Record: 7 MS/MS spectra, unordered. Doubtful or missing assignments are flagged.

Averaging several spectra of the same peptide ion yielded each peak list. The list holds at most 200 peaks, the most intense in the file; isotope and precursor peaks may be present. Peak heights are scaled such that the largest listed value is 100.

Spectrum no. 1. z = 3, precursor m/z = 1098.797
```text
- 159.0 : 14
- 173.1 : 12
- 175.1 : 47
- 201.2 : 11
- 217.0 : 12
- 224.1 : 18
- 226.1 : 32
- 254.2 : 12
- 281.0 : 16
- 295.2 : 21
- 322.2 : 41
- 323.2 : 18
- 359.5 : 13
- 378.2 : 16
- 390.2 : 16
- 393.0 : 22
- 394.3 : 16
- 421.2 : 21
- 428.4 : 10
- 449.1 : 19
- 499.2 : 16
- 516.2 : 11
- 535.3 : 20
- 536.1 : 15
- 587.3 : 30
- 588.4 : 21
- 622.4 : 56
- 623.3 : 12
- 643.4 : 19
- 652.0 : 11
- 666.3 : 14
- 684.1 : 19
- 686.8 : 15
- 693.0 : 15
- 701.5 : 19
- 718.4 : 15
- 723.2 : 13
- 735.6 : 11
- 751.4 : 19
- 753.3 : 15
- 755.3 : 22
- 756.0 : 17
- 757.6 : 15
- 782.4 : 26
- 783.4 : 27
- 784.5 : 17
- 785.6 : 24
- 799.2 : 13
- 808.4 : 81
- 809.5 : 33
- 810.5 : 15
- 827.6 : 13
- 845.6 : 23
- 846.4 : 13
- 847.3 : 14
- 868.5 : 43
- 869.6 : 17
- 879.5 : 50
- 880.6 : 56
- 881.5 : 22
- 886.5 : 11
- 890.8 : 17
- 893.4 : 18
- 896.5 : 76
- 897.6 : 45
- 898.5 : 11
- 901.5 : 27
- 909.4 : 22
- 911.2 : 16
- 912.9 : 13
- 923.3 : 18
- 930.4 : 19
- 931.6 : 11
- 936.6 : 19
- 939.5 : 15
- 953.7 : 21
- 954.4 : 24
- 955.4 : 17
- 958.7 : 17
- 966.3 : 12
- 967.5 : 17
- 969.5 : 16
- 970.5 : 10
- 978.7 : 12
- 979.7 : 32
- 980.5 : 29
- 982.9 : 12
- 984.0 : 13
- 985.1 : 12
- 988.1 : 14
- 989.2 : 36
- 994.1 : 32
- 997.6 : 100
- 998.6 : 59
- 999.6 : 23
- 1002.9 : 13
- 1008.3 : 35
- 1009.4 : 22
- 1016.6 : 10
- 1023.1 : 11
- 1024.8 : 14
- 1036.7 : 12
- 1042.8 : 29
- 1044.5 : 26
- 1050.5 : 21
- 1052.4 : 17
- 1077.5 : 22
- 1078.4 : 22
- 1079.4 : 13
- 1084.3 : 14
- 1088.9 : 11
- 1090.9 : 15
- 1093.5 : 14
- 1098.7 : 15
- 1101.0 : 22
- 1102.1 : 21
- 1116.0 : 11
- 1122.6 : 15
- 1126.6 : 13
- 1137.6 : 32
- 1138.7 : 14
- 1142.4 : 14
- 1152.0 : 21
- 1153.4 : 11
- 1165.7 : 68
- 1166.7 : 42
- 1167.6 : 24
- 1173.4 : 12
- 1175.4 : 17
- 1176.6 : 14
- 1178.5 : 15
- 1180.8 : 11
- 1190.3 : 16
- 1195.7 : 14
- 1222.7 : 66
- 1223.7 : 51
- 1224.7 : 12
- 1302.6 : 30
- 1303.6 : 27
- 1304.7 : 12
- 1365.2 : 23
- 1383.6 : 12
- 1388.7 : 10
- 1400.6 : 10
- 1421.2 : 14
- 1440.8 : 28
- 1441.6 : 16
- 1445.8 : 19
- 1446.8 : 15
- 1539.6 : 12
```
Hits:
1. TDVDRPVITPAGPS(+79.97)GPSS(+79.97)PQS(+79.97)EAGESNVFR | uncertain
2. TDVDRPVITPAGPSGPS(+79.97)S(+79.97)PQS(+79.97)EAGESNVFR | outside chance
3. TDVDRPVITPAGPS(+79.97)GPS(+79.97)S(+79.97)PQSEAGESNVFR | outside chance
4. TDVDRPVITPAGPS(+79.97)GPS(+79.97)SPQS(+79.97)EAGESNVFR | outside chance
The doubt is over which residue is modified.
Matched peaks under the best match:
- 997.6: b9
- 808.4: y7
- 896.5: b8
- 1165.7: b11
- 1222.7: b12
- 998.6: b9 13C
- 622.4: y5
- 1223.7: b12 13C
- 879.5: y8
- 175.1: y1
- 897.6: b8 13C
- 1166.7: b11 13C
- 322.2: y2
- 1008.3: y9
- 809.5: y7 13C
- 994.1: y27^3+
- 587.3: b5
- 783.4: b7
- 1009.4: y9 13C
- 1077.5: y10-H3PO4 or b10-NH3
- 421.2: y3
- 535.3: y4
- 751.4: y6
- 1445.8: b15-H3PO4
- 1175.4: y10
- 784.5: b7 13C
- 1446.8: b15-H3PO4 13C
- 1176.6: y10 13C
- 1383.6: y12-NH3 or y26-H3PO4^2+
- 623.3: y5 13C
- 1539.6: y28^2+
- 1388.7: b27-H3PO4^2+ or b14-H3PO4
- 1400.6: y12

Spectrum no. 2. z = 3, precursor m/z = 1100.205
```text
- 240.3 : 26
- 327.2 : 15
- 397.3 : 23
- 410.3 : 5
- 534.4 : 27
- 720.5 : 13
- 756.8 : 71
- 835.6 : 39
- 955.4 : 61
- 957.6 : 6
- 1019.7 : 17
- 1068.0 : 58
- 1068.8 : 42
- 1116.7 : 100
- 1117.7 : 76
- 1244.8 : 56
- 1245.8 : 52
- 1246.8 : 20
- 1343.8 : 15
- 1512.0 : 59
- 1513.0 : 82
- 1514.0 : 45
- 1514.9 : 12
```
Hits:
1. TEDVQM(+15.99)NDSEPQPAASAPAVGAPALSTLHHLK | probable
Matched peaks:
- 1116.7: y10
- 1117.7: y10 13C
- 756.8: y15^2+
- 955.4: y20^2+
- 1512.0: y15
- 1068.0: y22^2+
- 1244.8: y12
- 1245.8: y12 13C
- 835.6: y7 or y17^2+
- 534.4: y4
- 397.3: y3
- 1019.7: y9
- 1343.8: y13
- 720.5: b6

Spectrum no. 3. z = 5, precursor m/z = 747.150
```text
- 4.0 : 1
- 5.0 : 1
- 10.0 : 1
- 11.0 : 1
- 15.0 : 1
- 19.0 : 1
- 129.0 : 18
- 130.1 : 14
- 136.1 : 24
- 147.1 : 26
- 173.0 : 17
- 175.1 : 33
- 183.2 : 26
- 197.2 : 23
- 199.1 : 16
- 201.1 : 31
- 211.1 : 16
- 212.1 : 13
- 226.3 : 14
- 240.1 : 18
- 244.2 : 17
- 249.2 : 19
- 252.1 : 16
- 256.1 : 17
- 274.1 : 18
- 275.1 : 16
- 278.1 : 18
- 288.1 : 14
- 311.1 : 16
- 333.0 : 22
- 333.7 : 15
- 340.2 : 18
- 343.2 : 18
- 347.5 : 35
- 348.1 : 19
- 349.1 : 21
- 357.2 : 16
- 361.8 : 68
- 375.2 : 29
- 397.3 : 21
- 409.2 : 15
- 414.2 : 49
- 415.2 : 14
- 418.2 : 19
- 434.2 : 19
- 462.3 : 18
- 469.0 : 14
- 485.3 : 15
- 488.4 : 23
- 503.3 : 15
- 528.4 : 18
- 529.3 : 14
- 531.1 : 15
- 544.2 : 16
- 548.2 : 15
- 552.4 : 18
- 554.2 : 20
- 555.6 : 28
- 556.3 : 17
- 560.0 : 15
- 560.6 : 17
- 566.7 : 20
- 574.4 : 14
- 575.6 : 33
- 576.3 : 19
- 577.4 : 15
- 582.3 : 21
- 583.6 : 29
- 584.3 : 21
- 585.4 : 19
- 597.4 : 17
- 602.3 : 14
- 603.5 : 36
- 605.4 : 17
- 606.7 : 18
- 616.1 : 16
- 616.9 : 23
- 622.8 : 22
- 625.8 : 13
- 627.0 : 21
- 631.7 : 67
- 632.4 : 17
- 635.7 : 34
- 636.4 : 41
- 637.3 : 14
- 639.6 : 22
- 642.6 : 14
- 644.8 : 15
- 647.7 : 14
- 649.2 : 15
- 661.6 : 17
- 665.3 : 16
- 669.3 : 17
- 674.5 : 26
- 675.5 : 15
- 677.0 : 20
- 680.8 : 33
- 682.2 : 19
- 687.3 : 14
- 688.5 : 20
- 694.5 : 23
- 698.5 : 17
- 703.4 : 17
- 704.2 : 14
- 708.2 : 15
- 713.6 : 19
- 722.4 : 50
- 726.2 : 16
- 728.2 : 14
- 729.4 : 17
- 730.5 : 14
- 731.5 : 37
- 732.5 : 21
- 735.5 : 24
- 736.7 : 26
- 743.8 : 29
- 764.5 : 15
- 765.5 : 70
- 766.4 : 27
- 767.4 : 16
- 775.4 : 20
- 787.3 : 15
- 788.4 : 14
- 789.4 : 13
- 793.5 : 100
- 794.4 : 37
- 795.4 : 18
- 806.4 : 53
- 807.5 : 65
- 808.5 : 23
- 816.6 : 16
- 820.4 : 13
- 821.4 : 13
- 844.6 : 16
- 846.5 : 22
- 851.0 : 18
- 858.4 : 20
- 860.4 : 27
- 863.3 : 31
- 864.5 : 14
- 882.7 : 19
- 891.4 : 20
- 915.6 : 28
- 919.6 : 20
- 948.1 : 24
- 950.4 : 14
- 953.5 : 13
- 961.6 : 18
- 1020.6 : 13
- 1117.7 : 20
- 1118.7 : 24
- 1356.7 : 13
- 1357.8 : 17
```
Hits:
1. RGEAPAT(+79.97)GAPPT(+79.97)PQAHHQHHHPAAPTIAVSDSSLK | probable
Matched peaks:
- 793.5: b9-H3PO4
- 361.8: b8-H3PO4^2+
- 806.4: y8
- 722.4: b8-H3PO4
- 414.2: b4
- 636.4: y6
- 794.4: b9-H3PO4 13C
- 347.5: y3
- 743.8: p-H2O^5+
- 147.1: y1
- 735.5: y7
- 582.3: b6
- 397.3: b9-H3PO4^2+ or b4-NH3
- 1117.7: y11
- 919.6: y9
- 891.4: b9
- 434.2: y4
- 343.2: b3
- 665.3: b7-H3PO4
- 637.3: y6 13C
- 415.2: b4 13C
- 1356.7: y14 or b25^2+
- 820.4: b8
- 1020.6: y10

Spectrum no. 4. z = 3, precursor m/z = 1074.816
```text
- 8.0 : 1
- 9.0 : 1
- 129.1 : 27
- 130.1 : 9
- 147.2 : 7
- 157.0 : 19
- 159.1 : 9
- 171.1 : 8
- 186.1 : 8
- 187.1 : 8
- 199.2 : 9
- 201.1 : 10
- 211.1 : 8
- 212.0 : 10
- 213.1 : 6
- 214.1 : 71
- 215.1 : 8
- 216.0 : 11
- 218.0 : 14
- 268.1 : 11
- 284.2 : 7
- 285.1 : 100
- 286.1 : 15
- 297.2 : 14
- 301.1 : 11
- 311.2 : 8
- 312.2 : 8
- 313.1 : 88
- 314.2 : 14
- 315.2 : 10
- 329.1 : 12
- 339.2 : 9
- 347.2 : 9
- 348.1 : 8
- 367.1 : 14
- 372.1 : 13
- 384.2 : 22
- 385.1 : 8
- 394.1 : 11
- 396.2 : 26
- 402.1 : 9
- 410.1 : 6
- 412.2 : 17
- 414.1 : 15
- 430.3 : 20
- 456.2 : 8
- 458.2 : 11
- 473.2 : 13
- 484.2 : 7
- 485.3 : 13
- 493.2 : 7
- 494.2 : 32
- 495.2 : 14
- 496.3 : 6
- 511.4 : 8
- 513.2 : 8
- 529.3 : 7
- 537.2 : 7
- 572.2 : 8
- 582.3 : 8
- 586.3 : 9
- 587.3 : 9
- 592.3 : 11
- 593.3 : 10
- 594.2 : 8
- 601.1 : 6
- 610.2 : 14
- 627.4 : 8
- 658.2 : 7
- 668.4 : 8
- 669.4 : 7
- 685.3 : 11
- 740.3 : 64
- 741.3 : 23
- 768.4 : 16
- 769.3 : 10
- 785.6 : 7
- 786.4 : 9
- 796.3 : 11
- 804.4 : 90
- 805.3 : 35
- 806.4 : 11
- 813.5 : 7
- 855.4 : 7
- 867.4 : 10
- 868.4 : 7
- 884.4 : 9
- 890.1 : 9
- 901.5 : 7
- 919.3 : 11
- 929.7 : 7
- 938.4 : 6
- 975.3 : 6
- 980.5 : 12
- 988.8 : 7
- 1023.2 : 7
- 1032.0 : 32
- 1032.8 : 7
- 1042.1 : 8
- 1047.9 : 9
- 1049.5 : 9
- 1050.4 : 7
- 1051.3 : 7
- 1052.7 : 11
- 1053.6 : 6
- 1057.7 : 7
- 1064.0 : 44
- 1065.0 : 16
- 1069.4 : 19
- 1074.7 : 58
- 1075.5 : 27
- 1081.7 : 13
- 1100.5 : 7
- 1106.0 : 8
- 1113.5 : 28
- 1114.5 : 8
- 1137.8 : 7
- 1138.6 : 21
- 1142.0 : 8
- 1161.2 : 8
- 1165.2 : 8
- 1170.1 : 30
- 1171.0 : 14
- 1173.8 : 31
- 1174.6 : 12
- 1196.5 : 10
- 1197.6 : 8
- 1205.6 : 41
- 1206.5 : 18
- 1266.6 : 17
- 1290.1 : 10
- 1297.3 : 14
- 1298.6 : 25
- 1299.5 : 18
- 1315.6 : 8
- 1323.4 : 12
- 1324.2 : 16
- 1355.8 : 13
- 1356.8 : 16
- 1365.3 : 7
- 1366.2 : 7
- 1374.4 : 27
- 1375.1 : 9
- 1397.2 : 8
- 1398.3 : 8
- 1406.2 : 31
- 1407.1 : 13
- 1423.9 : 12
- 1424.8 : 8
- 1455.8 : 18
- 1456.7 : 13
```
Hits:
1. VGGVVTNWALVSM(+15.99)NHDTQSC(+57.02)MDPNVM(+15.99)EAK | probable
2. VGGVVTNWALVSMNHDTQSC(+57.02)M(+15.99)DPNVM(+15.99)EAK | outside chance
The doubt is over which residue is modified.
Matched peaks under the best match:
- 285.1: a4
- 804.4: y7
- 313.1: b4
- 214.1: b3
- 1064.0: y18^2+
- 1205.6: y21^2+
- 805.3: y7 13C
- 494.2: y4
- 1406.2: y24^2+
- 1170.1: y20^2+
- 1113.5: y19^2+
- 129.1: a2 or y1-H2O
- 1298.6: y22^2+
- 157.0: b2
- 1455.8: y25^2+
- 412.2: b5
- 1297.3: y11
- 218.0: y2
- 297.2: y5^2+
- 610.2: b7-NH3
- 1355.8: y23^2+
- 329.1: y3-H2O
- 980.5: b10-NH3
- 919.3: y8
- 796.3: b8-NH3
- 867.4: b9-NH3
- 201.1: y2-NH3
- 884.4: b9
- 159.1: imm(W)
- 890.1: y15^2+
- 347.2: y3
- 786.4: y7-H2O
- 1315.6: b24^2+
- 1042.1: y28^3+
- 627.4: b7
- 186.1: a3
- 513.2: b6
- 147.2: y1
- 813.5: b8
- 868.4: b9-NH3 13C
- 1365.3: b25^2+

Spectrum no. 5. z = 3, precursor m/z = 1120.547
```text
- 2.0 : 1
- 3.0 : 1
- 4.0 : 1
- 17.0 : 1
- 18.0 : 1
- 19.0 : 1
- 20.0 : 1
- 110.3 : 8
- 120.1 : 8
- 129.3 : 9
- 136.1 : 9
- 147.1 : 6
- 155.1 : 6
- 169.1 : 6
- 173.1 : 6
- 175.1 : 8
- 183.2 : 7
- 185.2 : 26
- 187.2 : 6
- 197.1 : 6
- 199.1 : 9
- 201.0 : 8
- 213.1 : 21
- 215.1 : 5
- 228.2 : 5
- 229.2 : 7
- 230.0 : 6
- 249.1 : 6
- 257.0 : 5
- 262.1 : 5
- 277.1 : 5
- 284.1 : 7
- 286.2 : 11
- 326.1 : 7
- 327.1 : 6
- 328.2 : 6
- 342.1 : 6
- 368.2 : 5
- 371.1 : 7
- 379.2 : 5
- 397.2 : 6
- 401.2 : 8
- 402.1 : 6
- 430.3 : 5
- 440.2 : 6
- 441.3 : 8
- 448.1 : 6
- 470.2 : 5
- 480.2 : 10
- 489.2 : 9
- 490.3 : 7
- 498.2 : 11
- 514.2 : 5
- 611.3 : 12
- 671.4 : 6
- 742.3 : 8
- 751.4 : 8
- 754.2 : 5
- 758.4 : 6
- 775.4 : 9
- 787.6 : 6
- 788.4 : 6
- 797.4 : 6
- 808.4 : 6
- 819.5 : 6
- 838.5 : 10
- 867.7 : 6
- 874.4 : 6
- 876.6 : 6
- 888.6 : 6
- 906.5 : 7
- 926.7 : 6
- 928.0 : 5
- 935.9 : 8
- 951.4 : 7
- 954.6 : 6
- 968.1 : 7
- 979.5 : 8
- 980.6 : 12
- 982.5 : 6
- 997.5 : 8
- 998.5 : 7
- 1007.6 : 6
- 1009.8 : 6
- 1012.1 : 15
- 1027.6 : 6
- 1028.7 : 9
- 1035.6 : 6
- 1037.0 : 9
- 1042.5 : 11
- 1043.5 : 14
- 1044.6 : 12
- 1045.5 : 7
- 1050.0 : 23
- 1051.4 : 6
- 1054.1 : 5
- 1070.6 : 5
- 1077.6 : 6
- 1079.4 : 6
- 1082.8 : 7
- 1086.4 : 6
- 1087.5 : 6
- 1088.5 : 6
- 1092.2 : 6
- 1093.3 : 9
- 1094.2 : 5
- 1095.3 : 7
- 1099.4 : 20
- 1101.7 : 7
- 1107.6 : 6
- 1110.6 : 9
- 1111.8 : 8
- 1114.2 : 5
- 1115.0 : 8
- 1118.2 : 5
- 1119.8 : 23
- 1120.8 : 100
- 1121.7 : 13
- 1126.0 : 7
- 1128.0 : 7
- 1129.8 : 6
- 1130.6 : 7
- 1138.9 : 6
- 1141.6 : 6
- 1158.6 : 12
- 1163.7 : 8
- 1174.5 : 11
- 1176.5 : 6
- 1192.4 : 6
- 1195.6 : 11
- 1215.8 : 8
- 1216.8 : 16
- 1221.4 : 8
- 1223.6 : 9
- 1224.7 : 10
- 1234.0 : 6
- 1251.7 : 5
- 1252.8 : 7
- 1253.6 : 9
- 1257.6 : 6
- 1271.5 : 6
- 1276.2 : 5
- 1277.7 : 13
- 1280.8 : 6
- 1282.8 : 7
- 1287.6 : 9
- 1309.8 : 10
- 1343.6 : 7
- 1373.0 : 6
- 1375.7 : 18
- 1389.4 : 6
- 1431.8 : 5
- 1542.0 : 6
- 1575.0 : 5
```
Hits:
1. VIIGDIMIDHSGPMLETHLLMDIGMM(+15.99)TMTK | uncertain
2. VIIGDIMIDHSGPMLETHLLMDIGM(+15.99)MTMTK | outside chance
3. VIIGDIMIDHSGPMLETHLLMDIGMMTM(+15.99)TK | outside chance
The doubt is over which residue is modified.
Matched peaks under the best match:
- 185.2: a2
- 1050.0: y28^3+
- 213.1: b2
- 1216.8: b22^2+
- 1012.1: y27^3+
- 1043.5: y9
- 980.6: b18^2+
- 1044.6: y9 13C
- 611.3: b6
- 498.2: b5
- 1195.6: y21^2+
- 1174.5: y10
- 480.2: y4
- 1309.8: y23^2+
- 1037.0: b19^2+
- 1287.6: y11
- 1093.3: b20^2+
- 742.3: b7
- 326.1: b3
- 1176.5: b11-H2O
- 1107.6: b10
- 758.4: y6
- 147.1: y1
- 470.2: a5
- 379.2: y3

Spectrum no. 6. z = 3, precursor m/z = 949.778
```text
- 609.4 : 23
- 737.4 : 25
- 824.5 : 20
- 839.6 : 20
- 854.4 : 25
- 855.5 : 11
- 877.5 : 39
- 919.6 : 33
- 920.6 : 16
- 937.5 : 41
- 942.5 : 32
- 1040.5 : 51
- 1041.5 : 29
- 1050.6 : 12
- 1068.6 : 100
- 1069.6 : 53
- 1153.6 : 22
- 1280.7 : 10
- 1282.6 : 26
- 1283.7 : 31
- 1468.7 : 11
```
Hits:
1. VHQTGDVSLMPDVSVELVSNMM(+15.99)EEGK | uncertain
2. VHQTGDVSLMPDVSVELVSNM(+15.99)MEEGK | outside chance
The doubt is over which residue is modified.
Matched peaks under the best match:
- 1068.6: b10
- 1069.6: b10 13C
- 1040.5: y9
- 937.5: b9
- 919.6: b9-H2O
- 1041.5: y9 13C
- 1282.6: y11
- 737.4: b7
- 854.4: y7
- 609.4: y5
- 1153.6: y10
- 824.5: b8
- 920.6: b9-H2O 13C
- 1050.6: b10-H2O
- 855.5: y7 13C
- 1468.7: y13
- 1280.7: b12

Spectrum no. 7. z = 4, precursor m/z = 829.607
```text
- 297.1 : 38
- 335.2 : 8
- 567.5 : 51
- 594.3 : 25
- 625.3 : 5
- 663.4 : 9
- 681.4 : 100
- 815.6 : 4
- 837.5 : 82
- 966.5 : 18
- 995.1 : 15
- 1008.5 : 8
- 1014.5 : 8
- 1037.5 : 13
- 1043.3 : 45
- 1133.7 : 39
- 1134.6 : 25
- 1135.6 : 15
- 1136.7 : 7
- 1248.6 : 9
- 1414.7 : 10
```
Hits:
1. TNSQGHGHGHPHPS(+79.97)PPAS(+79.97)PAAPAQGVSSSASSR | uncertain
2. TNS(+79.97)QGHGHGHPHPSPPAS(+79.97)PAAPAQGVSSSASSR | outside chance
3. TNS(+79.97)QGHGHGHPHPS(+79.97)PPASPAAPAQGVSSSASSR | outside chance
The doubt is over which residue is modified.
Matched peaks under the best match:
- 681.4: y7
- 837.5: y9
- 567.5: y12^2+
- 1043.3: b21-H3PO4^2+
- 1133.7: y12
- 594.3: y6
- 1134.6: y12 13C
- 966.5: b29^3+
- 1414.7: y28^2+
- 663.4: y7-H2O
- 625.3: b6

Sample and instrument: The biological source of the sample is Zea mays. Peptide fragmentation: HCD. Expect fragment mass errors of up to 0.5 m/z.